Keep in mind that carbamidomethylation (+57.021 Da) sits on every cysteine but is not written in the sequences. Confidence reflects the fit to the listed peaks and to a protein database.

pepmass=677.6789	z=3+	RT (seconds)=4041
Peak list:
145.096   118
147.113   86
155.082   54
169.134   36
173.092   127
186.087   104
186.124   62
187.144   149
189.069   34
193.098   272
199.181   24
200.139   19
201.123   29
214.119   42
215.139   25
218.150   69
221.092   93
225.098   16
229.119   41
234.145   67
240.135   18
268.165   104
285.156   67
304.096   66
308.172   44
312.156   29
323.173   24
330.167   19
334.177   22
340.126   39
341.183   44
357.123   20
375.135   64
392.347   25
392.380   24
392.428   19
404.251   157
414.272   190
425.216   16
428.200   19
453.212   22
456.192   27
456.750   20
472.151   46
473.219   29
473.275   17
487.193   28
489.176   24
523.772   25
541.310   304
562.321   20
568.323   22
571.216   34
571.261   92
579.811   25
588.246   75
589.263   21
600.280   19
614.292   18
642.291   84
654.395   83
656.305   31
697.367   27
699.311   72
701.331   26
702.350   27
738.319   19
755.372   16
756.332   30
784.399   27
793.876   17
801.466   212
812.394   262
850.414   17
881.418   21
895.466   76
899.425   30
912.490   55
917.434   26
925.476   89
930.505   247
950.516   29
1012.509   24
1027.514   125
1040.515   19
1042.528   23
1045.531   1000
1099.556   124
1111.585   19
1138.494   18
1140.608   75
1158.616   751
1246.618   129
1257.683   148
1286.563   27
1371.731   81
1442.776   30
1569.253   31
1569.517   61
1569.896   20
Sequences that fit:
1. ATLDGMANVLN[Deamidated]EFLHGISK (very strong)
Mods: deamidation on N11 | Theoretical neutral mass: 2030.0143 Da | Backbone bonds with an ion: 13 of 18 | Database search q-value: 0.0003
Explained peaks:
- 145.096: a2+
- 147.113: y1+
- 155.082: b2-H2O+
- 173.092: b2+
- 186.087: AN internal
- 186.124: NV-CO internal
- 187.144: TL-CO internal
- 189.069: GM internal
- 201.123: IS internal
- 214.119: NV internal
- 215.139: TL internal
- 229.119: LD internal
- 234.145: y2+
- 268.165: b3-H2O+
- 285.156: ANV internal
- 304.096: DGM internal
- 308.172: LHG internal
- 312.156: TLD-H2O internal
- 330.167: TLD internal
- 375.135: DGMA internal
- 404.251: y4+
- 456.750: y8-H2O++
- 541.310: y5+
- 571.261: b6-H2O+
- 579.811: y10++
- 589.263: b6+
- 642.291: b7-H2O+
- 654.395: y6+
- 756.332: b8-H2O+
- 801.466: y7+
- 912.490: y8-H2O+
- 930.505: y8+
- 1027.514: y9-H2O+
- 1045.531: y9+
- 1140.608: y10-H2O+
- 1158.616: y10+
- 1257.683: y11+
- 1371.731: y12+
- 1442.776: y13+

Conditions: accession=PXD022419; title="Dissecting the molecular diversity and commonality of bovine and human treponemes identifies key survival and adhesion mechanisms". Recorded for this sample: organism: Treponema phagedenis; material: cell pellet. Proteins were proteolysed with trypsin. Instrument for these spectra: Q Exactive.